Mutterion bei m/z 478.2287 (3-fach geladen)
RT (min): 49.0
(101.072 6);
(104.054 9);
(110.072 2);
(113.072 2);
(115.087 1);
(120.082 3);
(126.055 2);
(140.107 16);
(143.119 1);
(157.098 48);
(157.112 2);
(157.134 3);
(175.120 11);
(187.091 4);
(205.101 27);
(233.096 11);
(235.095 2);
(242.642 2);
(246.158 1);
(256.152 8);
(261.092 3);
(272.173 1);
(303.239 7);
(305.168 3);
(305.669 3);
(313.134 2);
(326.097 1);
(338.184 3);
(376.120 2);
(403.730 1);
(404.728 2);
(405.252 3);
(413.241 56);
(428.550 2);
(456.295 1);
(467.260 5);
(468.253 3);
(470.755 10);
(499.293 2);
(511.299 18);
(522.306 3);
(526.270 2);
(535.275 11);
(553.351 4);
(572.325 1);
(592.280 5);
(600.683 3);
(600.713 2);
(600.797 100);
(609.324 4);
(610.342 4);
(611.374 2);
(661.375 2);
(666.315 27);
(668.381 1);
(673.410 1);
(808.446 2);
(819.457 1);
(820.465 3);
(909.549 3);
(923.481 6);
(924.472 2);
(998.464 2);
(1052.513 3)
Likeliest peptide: TMMEDFRK[Propionyl]YR
Confidence: fairly confident, 90%
Elemental formula: C62H97N17O18S2; Monoisotopic mass: 1431.6639 Da; Explained intensity: 62%; Cleavages seen: 8 of 9; Protein: Eukaryotic translation initiation factor 3 subunit B (EIF3B, P55884); Position in protein: 752-761; Residues whose order the peaks leave open: F6-R7
What each peak is: y1+ (175.120) | y2+ (338.184) | y3+ (522.306) | y5++ (413.241) | y6++ (470.755) | y7++ (535.275) | y8++ (600.797) | y9++ (666.315) | b2+ (233.096) | y4-NH3+ (661.375) | y5-NH3+ (808.446) | y5-NH3++ (404.728) | y6-NH3+ (923.481) | y7-NH3+ (1052.513) | y7-H2O++ (526.270) | y8-NH3++ (592.280) | a2+ (205.101) | int. ME (261.092) | int. MED (376.120) | M immonium (104.054) | F immonium (120.082)

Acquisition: Source species: Homo sapiens. Conditions of this sample: strain: U2OS; material: cells (histone gel bands from total extract). The protein sample was treated with trypsin for digestion. Fragment spectra were generated by HCD and measured on Q Exactive HF.